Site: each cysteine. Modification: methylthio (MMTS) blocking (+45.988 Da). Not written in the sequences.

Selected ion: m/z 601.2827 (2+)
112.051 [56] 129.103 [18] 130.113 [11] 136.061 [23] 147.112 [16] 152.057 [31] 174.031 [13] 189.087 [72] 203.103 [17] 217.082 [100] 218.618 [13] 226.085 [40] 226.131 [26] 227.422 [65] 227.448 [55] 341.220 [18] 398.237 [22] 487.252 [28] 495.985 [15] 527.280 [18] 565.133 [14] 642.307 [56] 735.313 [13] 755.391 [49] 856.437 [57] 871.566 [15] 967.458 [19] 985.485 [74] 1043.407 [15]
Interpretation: SEETLDEGPPK [99%]
Modified residues: none
Formula: C50H80N12O22
Theoretical neutral mass: 1200.5510 Da
Precursor mass error: -0.1 ppm
Bond coverage: 8 of 10
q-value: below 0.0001
From protein: Peptidyl-prolyl cis-trans isomerase FKBP3 (FKBP3, Q00688)
Taxon: Homo sapiens
Peak annotations:
ion	m/z
b(2)	217.082
y(9)	985.485
a(2)	189.087
y(8)	856.437
y(6)	642.307
y(7)	755.391
y(4)	398.237
y(9)-18	967.458
y(1)-18	129.103
y(5)	527.280
y(3)	341.220
y(1)	147.112

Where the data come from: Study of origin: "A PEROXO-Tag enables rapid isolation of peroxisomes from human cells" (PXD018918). Species of origin: Homo sapiens. Experimental condition: strain: HEK293T; material: whole-cell lysate; extract: none (whole-cell digest); pool: Control-PEROXO and HA-PEROXO cells combined, high pH fractionated. Proteolysis: trypsin. The spectra were recorded on Q Exactive HF-X.